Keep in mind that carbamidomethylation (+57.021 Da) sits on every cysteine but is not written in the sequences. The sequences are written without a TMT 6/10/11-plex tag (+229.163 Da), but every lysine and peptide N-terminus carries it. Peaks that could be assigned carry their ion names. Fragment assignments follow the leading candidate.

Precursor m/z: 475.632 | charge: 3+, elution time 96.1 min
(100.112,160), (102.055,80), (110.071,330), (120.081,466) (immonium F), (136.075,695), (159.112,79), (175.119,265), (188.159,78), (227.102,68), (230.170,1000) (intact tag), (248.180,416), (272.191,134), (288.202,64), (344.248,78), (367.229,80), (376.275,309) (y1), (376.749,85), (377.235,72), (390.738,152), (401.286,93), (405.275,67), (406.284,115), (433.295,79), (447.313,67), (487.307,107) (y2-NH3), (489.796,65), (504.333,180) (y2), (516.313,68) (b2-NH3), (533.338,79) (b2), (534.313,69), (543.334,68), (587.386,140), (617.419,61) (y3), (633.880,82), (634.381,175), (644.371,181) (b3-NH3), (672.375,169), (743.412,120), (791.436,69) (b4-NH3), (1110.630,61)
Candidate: RFQFLQK, probability 0.98
Mods: only the fixed ones
Formula: C62[13C]8H111N15[15N]2O14
Calculated mass: 1423.8705 Da
Matched intensity: 37%
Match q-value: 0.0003
From protein: pre-rRNA 2'-O-ribose RNA methyltransferase FTSJ3 (Ftsj3, Q9DBE9)
Residues: 38-44
Protein's organism: Mus musculus

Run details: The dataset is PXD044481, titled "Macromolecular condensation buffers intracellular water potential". The sample derives from Mus musculus. Conditions of this sample: material: primary lung fibroblasts; tmt channels: control, hypoosmotic, hyperosmotic, low temperature, high temperature (duplicates) mixed in one run. The proteins had been digested by trypsin. Acquisition details: instrument Q Exactive, fragmentation HCD.